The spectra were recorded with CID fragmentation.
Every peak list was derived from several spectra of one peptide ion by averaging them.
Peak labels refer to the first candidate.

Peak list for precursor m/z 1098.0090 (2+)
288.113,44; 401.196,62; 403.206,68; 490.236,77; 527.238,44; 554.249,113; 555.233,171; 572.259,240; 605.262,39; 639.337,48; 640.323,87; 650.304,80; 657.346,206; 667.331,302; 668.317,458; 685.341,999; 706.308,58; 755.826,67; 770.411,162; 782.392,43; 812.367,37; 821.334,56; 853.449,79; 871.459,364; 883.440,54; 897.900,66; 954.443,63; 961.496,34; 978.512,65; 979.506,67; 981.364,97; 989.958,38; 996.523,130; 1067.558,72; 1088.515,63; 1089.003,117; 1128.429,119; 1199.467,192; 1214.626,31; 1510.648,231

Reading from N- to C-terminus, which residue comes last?
R (arginine).

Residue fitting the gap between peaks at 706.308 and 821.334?
The gap amounts to 115.026; the matching residue is aspartate (D) at residue mass 115.027.

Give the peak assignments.
b3 (288.113) | b4 (401.196) | y3 (403.206) | y4 (490.236) | b6-18 (554.249) | b6-17 (555.233) | b6 (572.259) | y5 (605.262) | a7 (657.346) | b7-18 (667.331) | b7-17 (668.317) | b7 (685.341) | y6 (706.308) | y13^2+ (755.826) | b8 (782.392) | y14^2+ (812.367) | y7 (821.334) | b9 (883.440) | y16^2+ (897.900) | y17^2+ (954.443) | b10-18 (978.512) | b10-18 iso1 (979.506) | y8 (981.364) | y18^2+ (989.958) | b10 (996.523) | b11 (1067.558) | y9 (1128.429) | y10 (1199.467) | b12 (1214.626) | y13 (1510.648)

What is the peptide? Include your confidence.
ESALGNIPTIAFC[Carbamidomethyl]DTDSPMR (near certain)

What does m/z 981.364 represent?
Assignment for m/z 981.364: y8, i.e. the last 8 residues (CDTDSPMR), charge 1+.